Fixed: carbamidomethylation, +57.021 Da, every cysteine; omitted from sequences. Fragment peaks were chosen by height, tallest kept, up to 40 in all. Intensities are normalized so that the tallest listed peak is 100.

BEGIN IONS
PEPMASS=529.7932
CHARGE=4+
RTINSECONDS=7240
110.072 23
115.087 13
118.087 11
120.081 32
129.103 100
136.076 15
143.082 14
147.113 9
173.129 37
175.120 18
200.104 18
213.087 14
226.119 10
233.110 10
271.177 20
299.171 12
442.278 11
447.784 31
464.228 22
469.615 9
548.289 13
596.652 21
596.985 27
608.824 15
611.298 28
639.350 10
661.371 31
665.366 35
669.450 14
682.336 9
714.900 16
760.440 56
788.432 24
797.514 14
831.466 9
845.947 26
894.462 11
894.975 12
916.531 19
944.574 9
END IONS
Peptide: SLKPDFVLIRQHAFSMAR (99%)
Monoisotopic mass: 2115.1411 Da
Precursor error: +1.2 ppm
Matched intensity: 41%
Protein's organism: Homo sapiens
Observed mass: 2115.144 Da
Order taken from the database: S1-L2, I9-H12, S15-A17
Peak assignments: y1+ (175.120), y4+ (464.228), y5+ (611.298), y6+ (682.336), y10++ (608.824), y11++ (665.366), y12++ (714.900), y13++ (788.432), y14++ (845.947), y15+++ (596.652), y16+++ (639.350), a2+ (173.129), imm(H) (110.072), imm(F) (120.081), y15+++ 13C (596.985)
Looks chimeric with: AAGVVLEMIR (2+, m/z 529.81): b2+ (143.082), b3+ (200.104), b4+ (299.171), y4+ (548.289), y5+ (661.371), y6+ (760.440), y8+ (916.531)

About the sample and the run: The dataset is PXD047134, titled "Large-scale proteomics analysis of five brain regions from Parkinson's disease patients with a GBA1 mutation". Sampled organism(s): Homo sapiens. Recorded for this sample: material: brain tissue; clinical group: idiopathic Parkinson's disease. Proteolysis was carried out with trypsin. Setup: Q Exactive HF, HCD.